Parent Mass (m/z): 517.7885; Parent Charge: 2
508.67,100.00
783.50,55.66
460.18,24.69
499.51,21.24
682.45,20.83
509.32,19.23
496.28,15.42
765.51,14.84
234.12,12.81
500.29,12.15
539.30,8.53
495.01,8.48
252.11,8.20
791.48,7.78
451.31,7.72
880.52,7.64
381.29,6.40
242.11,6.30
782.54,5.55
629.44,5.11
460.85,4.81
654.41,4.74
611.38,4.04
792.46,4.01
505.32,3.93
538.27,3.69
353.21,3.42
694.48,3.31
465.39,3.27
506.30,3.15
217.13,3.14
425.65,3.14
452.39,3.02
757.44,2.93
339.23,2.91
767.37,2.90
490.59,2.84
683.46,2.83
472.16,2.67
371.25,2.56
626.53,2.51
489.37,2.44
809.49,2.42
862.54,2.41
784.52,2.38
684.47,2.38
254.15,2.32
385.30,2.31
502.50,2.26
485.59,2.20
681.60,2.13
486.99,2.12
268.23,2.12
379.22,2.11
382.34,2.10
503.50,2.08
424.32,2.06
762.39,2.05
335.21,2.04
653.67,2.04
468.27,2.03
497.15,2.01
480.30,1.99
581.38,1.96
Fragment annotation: {"268.23": "y2 +IK(+8.01)", "381.29": "y3 +I", "496.28": "y4 +D", "611.38": "y5 +D", "682.45": "y6 +A", "783.50": "y7 +T", "460.18": "y8 2+ +K(+8.01)", "252.11": "b2 +DK(+8.01)", "353.21": "b3 +T", "424.32": "b4 +A", "539.30": "b5 +D", "654.41": "b6 +D", "767.37": "b7 +I", "880.52": "b8 +I", "765.51": "y7-H2O", "234.12": "b2-H2O", "335.21": "b3-H2O", "862.54": "b8-H2O", "508.67": "parent-H2O 2+", "382.34": "y3 M+1", "497.15": "y4 M+1", "683.46": "y6 M+1", "784.52": "y7 M+1"}
ID: DK(+8.01)TADDIIK(+8.01), high
Modified residues: a heavy SILAC label on K2 and a heavy SILAC label on K9 | Formula: C31[13C]12H75N7[15N]4O17 | Monoisotopic mass: 1033.5626 Da | Error: -0.2 ppm | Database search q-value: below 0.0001 | Neutral mass: 1033.562 Da

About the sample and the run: Species: Staphylococcus aureus subsp. aureus str. Newman. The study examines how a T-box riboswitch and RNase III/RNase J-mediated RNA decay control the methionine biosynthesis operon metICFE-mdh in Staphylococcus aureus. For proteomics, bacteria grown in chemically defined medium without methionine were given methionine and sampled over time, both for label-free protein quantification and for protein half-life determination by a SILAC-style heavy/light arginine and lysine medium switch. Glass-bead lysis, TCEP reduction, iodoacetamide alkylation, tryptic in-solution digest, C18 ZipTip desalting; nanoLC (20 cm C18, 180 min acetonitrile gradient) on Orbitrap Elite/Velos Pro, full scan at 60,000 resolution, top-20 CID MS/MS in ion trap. Digest: trypsin. Fragmentation method: CID. MS2 resolution: low (0.5 m/z tolerance).